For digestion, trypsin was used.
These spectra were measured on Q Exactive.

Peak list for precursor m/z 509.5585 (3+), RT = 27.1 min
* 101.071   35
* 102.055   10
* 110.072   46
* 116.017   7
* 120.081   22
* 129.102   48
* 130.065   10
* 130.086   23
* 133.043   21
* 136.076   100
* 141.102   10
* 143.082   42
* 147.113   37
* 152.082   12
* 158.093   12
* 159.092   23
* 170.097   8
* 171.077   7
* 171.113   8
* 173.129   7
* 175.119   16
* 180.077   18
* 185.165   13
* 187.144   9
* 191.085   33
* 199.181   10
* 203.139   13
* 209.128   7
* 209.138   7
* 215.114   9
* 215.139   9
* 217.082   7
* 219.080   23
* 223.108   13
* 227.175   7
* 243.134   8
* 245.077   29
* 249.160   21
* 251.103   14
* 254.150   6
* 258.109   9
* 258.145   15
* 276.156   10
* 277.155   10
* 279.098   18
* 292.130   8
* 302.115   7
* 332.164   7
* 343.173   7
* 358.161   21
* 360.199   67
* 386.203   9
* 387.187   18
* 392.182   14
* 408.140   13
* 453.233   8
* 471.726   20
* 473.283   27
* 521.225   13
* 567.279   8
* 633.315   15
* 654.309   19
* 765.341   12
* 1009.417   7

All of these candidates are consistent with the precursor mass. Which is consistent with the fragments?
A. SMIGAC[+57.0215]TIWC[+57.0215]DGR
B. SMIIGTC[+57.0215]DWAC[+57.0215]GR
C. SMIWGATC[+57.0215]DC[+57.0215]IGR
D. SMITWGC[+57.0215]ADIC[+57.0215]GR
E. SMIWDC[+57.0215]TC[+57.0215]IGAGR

Choice E, SMIWDC[+57.0215]TC[+57.0215]IGAGR. Matches among the b and y ions: 3 for A, 3 for B, 4 for C, 3 for D and 7 for E.

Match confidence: high
Marked peaks: 175.12 = y1 | 360.20 = y4 | 473.28 = y5 | 633.32 = y6 | 1009.42 = y9 | 219.08 = b2 | 332.16 = b3 | 158.09 = y1-17 | 215.11 = y2-17 | 343.17 = y4-17 | 191.09 = a2 | 133.04 = imm C(cam) | 159.09 = imm W